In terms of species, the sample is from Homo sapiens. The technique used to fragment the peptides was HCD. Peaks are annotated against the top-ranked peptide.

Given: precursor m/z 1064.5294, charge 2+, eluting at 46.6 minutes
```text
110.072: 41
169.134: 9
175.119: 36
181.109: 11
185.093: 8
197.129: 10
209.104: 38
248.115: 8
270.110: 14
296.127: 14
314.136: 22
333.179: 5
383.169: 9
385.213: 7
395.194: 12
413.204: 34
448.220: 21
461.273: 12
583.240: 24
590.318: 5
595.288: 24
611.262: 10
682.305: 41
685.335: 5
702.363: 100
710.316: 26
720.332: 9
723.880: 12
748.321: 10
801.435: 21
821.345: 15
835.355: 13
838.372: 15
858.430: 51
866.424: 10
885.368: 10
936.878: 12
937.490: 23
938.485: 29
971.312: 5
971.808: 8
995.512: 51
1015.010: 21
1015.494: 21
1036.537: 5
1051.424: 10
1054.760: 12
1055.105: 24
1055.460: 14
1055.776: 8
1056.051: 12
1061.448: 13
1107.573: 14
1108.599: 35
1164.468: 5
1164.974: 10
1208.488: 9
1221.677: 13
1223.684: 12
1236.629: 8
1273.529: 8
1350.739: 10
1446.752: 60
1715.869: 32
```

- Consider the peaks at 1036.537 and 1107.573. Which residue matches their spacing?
  Observed difference: 71.036. Matching residue: alanine (A). Residue mass: 71.037.

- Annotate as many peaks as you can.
  333.179 [y3] | 461.273 [y4] | 590.318 [y5] | 866.424 [y7] | 1036.537 [y9] | 1107.573 [y10] | 1236.629 [y11] | 1446.752 [y13] | 723.880 [y13²⁺] | 1715.869 [y16] | 858.430 [y16²⁺] | 197.129 [b2] | 413.204 [b4] | 682.305 [b7] | 395.194 [b4-H2O] | 169.134 [a2] | 270.110 [PGD internal] | 296.127 [PSE-H2O internal] | 314.136 [PSE internal] | 583.240 [PSEPGD internal]

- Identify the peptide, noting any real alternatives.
  VPSEPGDPLEAVAFEEKEGK [confident]

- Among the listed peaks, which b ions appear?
  b2, b4 and b7.

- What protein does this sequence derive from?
  Tyrosine 3-monooxygenase (TH, P07101), residues 91 to 110.

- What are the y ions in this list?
  y3, y4, y5, y7, y9, y10, y11, y13 and y16.

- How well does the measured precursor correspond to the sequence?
  Theory gives m/z 1064.5259; the error is then +3.3 ppm.